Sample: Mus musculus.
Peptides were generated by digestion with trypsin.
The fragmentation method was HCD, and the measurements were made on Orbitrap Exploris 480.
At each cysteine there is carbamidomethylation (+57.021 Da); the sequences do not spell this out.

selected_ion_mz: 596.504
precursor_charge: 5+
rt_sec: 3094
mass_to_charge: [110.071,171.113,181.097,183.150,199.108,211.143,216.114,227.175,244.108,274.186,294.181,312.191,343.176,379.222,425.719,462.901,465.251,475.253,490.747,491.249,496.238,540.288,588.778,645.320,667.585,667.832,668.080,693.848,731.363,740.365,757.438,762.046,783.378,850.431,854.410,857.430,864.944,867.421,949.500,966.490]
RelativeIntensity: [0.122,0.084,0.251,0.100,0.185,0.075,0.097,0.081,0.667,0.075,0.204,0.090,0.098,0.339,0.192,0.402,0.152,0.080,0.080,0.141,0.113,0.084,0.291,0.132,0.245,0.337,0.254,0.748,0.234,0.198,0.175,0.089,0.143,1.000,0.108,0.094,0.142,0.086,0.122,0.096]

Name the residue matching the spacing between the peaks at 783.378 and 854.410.
A residue mass of 71.037, that of alanine (A), matches the observed gap of 71.032.

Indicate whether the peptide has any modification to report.
None to report.

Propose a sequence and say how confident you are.
PTLPSAQMSSHLGATLPIGQHAAGDHEVR
Reliability: 99%

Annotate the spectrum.
274.186 is y2 | 540.288 is y4 | 783.378 is y7 | 854.410 is y8 | 496.238 is y9^2 | 588.778 is y11^2 | 645.320 is y12^2 | 693.848 is y13^2 | 462.901 is y13^3 | 864.944 is y17^2 | 762.046 is y22^3 | 199.108 is b2 | 312.191 is b3 | 740.365 is b15^2 | 181.097 is b2-H2O | 294.181 is b3-H2O | 731.363 is b15-H2O^2 | 171.113 is a2 | 183.150 is int. LP-CO | 211.143 is int. LP | 110.071 is imm(H)